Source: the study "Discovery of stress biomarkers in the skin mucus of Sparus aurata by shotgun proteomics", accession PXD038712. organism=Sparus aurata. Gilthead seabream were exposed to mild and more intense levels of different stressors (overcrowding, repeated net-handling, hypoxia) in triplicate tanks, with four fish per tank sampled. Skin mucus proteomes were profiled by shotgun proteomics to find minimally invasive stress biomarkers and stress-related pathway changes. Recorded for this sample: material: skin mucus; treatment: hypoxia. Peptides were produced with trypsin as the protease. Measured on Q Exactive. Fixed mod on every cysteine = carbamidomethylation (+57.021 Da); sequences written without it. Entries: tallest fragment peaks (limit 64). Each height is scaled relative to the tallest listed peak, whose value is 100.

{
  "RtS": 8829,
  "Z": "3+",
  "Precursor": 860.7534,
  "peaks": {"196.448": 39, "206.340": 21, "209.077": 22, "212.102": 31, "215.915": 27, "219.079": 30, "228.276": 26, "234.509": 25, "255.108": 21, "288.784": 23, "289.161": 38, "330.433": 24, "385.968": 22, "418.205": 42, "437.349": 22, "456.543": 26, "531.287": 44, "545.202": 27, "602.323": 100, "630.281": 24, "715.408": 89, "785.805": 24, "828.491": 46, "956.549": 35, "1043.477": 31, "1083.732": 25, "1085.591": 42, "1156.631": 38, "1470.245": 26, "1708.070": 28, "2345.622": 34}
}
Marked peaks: b(2)+ 212.102; internal MS 219.079; y(2)+ 289.161; y(3)+ 418.205; y(4)+ 531.287; b(5)+ 545.202; y(5)+ 602.323; y(6)+ 715.408; y(7)+ 828.491; y(8)+ 956.549; b(10)+ 1043.477; y(9)+ 1085.591; y(10)+ 1156.631
Match: PNMSDLGQSLYAM[+15.9949]AEQLIALENR (secure, 99%)
Mods: oxidation on M13
Chemical formula: C109H178N30O38S2
Intensity explained: 56%
Cleavages seen: 12 of 22
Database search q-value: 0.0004
Organism: Sparus aurata
Order not shown by the fragments: P1-N2, M3-D5, L6-L10, Y11-M13, N22-R23